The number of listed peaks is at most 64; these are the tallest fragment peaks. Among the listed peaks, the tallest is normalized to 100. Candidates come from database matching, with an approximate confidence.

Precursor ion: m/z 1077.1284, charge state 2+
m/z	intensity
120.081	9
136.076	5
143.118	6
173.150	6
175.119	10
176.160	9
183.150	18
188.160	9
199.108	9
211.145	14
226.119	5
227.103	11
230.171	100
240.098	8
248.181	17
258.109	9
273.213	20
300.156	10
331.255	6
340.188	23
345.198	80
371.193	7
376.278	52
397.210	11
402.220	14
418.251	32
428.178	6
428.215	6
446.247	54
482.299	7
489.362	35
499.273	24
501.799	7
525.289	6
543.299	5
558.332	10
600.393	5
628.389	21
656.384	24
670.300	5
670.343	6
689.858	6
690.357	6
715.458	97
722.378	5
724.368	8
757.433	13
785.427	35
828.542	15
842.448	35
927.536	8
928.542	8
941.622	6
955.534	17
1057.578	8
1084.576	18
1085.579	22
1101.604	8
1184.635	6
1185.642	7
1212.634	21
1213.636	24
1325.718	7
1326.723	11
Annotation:
ion	m/z
y1	376.28
y2	489.36
y4	715.46
y5	828.54
y6	941.62
b1	345.20
b2	446.25
b3	543.30
b4	656.38
b5	785.43
b6	842.45
b7	955.53
b8	1084.58
b9	1212.63
b10	1325.72
y3-H2O	600.39
b3-H2O	525.29
a2	418.25
a4	628.39
a5	757.43
a7	927.54
a9	1184.64
int. PL-CO	183.15
int. TP	199.11
int. PL	211.15
int. PE	227.10
int. EQ-H2O	240.10
int. EQ	258.11
int. LEG	300.16
int. PLE	340.19
int. LEQ	371.19
int. PLEG	397.21
int. GLEQ	428.22
whole tag	230.17
a7 isotope	928.54
b8 isotope	1085.58
a9 isotope	1185.64
b9 isotope	1213.64
b10 isotope	1326.72
Proposed peptide: [TMT6plex]-DTPLEGLEQLLPELK[TMT6plex] - secure
Calculated monoisotopic mass: 2152.2397 Da | Precursor mass error: +1.2 ppm | Protein's organism: Rattus norvegicus | Residues the ladder does not order: P12-E13

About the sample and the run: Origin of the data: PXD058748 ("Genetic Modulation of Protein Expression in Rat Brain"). Sample origin: Rattus norvegicus. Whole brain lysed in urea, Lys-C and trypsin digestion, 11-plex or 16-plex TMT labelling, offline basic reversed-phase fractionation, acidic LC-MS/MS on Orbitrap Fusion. Experimental condition: material: whole brain. The sample was digested using trypsin. MS instrument: Orbitrap Fusion | fragmentation: HCD.